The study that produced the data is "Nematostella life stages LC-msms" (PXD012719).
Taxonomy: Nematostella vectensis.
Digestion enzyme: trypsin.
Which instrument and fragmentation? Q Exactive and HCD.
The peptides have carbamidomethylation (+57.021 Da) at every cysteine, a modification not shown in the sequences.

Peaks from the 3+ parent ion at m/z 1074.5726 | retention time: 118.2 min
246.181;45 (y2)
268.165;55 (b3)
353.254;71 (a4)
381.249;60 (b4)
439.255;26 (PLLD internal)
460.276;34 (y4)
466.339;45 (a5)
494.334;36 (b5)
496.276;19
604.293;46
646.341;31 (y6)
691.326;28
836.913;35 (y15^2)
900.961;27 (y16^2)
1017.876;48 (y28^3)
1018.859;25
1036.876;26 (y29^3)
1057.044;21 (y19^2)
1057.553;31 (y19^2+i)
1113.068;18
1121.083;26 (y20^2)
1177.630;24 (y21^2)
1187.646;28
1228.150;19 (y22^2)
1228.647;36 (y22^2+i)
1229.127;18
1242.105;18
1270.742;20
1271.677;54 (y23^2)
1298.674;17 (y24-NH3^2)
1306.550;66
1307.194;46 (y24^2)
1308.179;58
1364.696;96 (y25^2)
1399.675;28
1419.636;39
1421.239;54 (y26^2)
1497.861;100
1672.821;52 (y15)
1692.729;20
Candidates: {"IGPLLDASTIQAQIKPCLDKLNADADVDVK": "99%"}
Mods: only the fixed ones; Formula: C140H237N37O47S; Precursor mass error: -1.7 ppm; Bond coverage: 16 of 29; Protein match: Phosphatase PP2A regulatory subunit A/Splicing factor 3B subunit 1-like HEAT repeat domain-containing protein (NEMVEDRAFT_v1g237453, A7SRI7); Position in protein: 547-576; Neutral mass: 3220.696 Da; Residues whose order the peaks leave open: A12-I14, P16-D24, A25-D26, V27-D28, V29-K30
Likely co-fragmented peptide: GVSITSWLGEENWSPESGSK (2+, m/z 1075.50): y6 604.293, y7 691.326, y12 1306.550, y13 1419.636